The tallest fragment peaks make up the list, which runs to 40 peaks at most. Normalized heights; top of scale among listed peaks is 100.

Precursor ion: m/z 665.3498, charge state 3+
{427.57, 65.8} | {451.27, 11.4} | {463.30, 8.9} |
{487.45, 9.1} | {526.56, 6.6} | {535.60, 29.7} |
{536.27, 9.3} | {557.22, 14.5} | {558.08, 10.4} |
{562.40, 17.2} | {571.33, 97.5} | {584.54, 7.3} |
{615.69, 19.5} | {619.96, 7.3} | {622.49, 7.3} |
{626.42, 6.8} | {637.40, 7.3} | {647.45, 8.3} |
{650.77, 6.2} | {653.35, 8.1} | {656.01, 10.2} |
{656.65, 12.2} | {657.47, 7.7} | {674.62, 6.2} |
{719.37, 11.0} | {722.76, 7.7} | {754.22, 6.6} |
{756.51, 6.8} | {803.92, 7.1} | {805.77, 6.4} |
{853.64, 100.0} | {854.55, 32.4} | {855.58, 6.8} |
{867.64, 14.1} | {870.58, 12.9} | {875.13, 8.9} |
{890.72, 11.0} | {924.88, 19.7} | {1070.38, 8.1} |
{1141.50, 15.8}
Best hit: DDFGHAQ[+0.9840]LGGAAPVVANLIK
Confidence: more likely than not, 75%
Neutral mass: 1993.028 Da
Ion assignments:
{427.57, 65.8} "y8++" | {451.27, 11.4} "n/a" | {463.30, 8.9} "n/a" |
{487.45, 9.1} "y4" | {526.56, 6.6} "n/a" | {535.60, 29.7} "b11++" |
{536.27, 9.3} "n/a" | {557.22, 14.5} "n/a" | {558.08, 10.4} "n/a" |
{562.40, 17.2} "b12-H2O++" | {571.33, 97.5} "b12++" | {584.54, 7.3} "n/a" |
{615.69, 19.5} "n/a" | {619.96, 7.3} "b13++" | {622.49, 7.3} "n/a" |
{626.42, 6.8} "n/a" | {637.40, 7.3} "n/a" | {647.45, 8.3} "n/a" |
{650.77, 6.2} "n/a" | {653.35, 8.1} "n/a" | {656.01, 10.2} "n/a" |
{656.65, 12.2} "n/a" | {657.47, 7.7} "n/a" | {674.62, 6.2} "n/a" |
{719.37, 11.0} "n/a" | {722.76, 7.7} "n/a" | {754.22, 6.6} "n/a" |
{756.51, 6.8} "y7" | {803.92, 7.1} "n/a" | {805.77, 6.4} "n/a" |
{853.64, 100.0} "y8" | {854.55, 32.4} "y8 M+1" | {855.58, 6.8} "n/a" |
{867.64, 14.1} "n/a" | {870.58, 12.9} "n/a" | {875.13, 8.9} "n/a" |
{890.72, 11.0} "n/a" | {924.88, 19.7} "b19++ or y9" | {1070.38, 8.1} "b11" |
{1141.50, 15.8} "b12"

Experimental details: Species listed for the study: Bathymodiolus thermophilus and Bathymodiolus azoricus. Proteins were subjected to digestion with trypsin. Expect fragment mass errors of up to 0.5 m/z.